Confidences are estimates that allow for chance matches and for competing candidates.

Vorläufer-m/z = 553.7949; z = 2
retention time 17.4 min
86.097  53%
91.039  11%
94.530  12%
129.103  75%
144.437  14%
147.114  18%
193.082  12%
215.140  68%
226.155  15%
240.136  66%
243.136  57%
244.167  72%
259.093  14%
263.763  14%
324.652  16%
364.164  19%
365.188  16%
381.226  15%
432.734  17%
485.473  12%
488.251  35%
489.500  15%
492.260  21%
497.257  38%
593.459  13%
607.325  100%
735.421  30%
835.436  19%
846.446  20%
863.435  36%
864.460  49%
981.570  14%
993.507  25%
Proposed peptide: IEEKPEHPK
Conf.: almost certain
Not ruled out: none close
Precursor mass error: -1.4 ppm
Intensity explained: 79%
Annotation: 86.097 (imm. L/I), 129.103 (y1-18), 147.114 (y1), 215.140 (a2), 226.155 (y2-18), 243.136 (b2), 244.167 (y2), 259.093 (int EE), 364.164 (int PEH), 381.226 (y3), 432.734 (y7^2+), 488.251 (y8-18^2+), 492.260 (y4-18), 497.257 (y8^2+), 607.325 (y5), 735.421 (y6), 835.436 (a7), 846.446 (y7-18), 863.435 (b7), 864.460 (y7), 993.507 (y8)

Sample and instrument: Sample: Prevotella intermedia ATCC 25611 = DSM 20706. Experimental condition: strain: ATCC 25611; medium: brain-heart infusion and tryptic soy broth with hemin, vitamin K and cysteine; time: 24 h growth. The protease here was trypsin. The data come from Orbitrap Fusion Lumos.